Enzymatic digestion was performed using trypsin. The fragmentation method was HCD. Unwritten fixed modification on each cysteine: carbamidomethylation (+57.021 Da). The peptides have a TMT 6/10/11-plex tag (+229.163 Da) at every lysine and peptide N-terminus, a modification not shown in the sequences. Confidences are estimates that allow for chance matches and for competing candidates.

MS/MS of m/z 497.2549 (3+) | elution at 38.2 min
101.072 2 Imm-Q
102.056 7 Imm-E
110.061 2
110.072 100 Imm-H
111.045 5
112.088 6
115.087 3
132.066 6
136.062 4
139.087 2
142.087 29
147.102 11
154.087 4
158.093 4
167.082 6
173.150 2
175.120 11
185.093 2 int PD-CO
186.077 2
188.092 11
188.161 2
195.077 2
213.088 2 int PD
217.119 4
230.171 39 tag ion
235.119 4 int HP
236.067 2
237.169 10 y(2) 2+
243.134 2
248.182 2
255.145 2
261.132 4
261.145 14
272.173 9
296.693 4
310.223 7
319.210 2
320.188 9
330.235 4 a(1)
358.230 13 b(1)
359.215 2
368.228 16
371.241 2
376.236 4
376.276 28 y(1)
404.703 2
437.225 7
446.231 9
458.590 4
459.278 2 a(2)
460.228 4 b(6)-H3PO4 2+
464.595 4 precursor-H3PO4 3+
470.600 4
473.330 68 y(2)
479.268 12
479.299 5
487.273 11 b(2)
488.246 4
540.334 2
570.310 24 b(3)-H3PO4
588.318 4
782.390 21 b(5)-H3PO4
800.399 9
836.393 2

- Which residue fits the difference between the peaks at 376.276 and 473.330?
  Spacing 97.054 -> proline (P), residue mass 97.053.

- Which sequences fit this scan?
  - QET(ph)PDHPK (confident, 99%)

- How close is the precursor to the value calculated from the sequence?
  We calculate m/z 497.2533, so the error is +3.3 ppm.

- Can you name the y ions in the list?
  y1 and y2.

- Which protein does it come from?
  Diacylglycerol kinase gamma (Dgkg, Q91WG7), residues 85 to 92.

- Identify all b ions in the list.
  b1 and b2.